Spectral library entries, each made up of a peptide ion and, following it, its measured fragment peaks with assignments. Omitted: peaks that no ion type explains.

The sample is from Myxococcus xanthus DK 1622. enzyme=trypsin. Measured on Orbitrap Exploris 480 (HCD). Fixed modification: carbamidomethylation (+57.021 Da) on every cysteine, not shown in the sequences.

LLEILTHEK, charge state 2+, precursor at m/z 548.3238
258.145/6% [y2-H2O]
276.155/6% [y2]
356.217/21% [b3]
413.216/22% [y3]
426.234/14% [y7-H2O(2+)]
491.783/13% [y8(2+)]
514.261/23% [y4]
627.346/35% [y5]
740.432/43% [y6]
851.464/16% [y7-H2O]
869.474/100% [y7]
982.560/18% [y8]
Estimated confidence: 0.99

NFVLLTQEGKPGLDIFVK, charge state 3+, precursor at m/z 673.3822
258.108/5% [internal QE]
262.119/76% [b2]
343.179/8% [b3-H2O]
344.160/11% [b3-NH3]
359.157/7% [internal TQE]
361.187/71% [b3]
383.196/5% [internal PGLD]
393.248/11% [y3]
444.764/9% [y8(2+)]
457.246/6% [b4-NH3]
474.273/11% [b4]
506.335/14% [y4]
601.845/5% [y11(2+)]
643.347/5% [internal PGLDIF]
657.358/12% [y12-NH3(2+)]
665.876/12% [y12(2+)]
666.377/13% [y12(2+) 13C]
716.396/58% [y13(2+)]
764.432/8% [y14-NH3(2+)]
772.939/56% [y14(2+)]
820.470/6% [y15-H2O(2+)]
829.479/100% [y15(2+)]
870.515/14% [y8-H2O]
879.015/82% [y16(2+)]
888.520/74% [y8]
1073.635/24% [y10]
1202.675/13% [y11]
1313.718/5% [y12-NH3]
1431.795/6% [y13]
1432.792/6% [y13 13C]
Estimated confidence: 0.99

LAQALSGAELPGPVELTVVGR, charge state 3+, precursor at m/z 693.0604
271.140/6% [internal AQA]
313.187/16% [b3]
326.174/7% [internal PVE]
331.209/6% [y3]
345.141/7% [internal SGAE]
351.203/9% [internal PGPV]
384.224/11% [b4]
430.278/9% [y4]
480.245/7% [internal PGPVE]
485.292/34% [y9(2+)]
497.309/10% [b5]
513.799/5% [y10(2+)]
531.324/21% [y5]
553.317/4% [y11-H2O(2+)]
562.327/100% [y11(2+)]
584.341/5% [b6]
593.327/5% [internal PGPVEL]
618.871/6% [y12(2+)]
641.354/4% [b7]
644.407/22% [y6]
712.400/9% [b8]
773.452/40% [y7]
823.436/6% [b9-H2O]
824.410/5% [b9-NH3]
841.439/33% [b9]
872.519/10% [y8]
954.518/11% [b10]
969.574/25% [y9]
1026.600/29% [y10]
1123.650/72% [y11]
Estimated confidence: 0.99

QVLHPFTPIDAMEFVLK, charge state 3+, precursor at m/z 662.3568
251.152/9% [internal LH]
260.196/17% [y2]
326.170/28% [internal PID]
346.177/7% [internal PFT]
352.697/14% [b6-H2O(2+)]
359.266/13% [y3]
403.220/19% [b7-H2O(2+)]
451.748/12% [b8-H2O(2+)]
460.270/20% [b4-H2O]
461.258/18% [b4-NH3]
478.280/15% [b4]
506.333/16% [y4]
565.803/11% [b10-H2O(2+)]
574.814/8% [b10(2+)]
581.809/31% [y10(2+)]
601.328/8% [b11-H2O(2+)]
632.324/7% [y11(2+)]
635.378/21% [y5]
705.369/11% [b6-NH3]
766.415/32% [y6]
805.434/22% [b7-H2O]
806.425/30% [b7-NH3]
823.447/28% [b7]
903.480/8% [b8-NH3]
952.482/100% [y8]
1048.541/20% [y9-NH3]
1065.564/15% [y9]
1131.596/8% [b10-NH3]
1162.610/30% [y10]
Estimated confidence: 0.99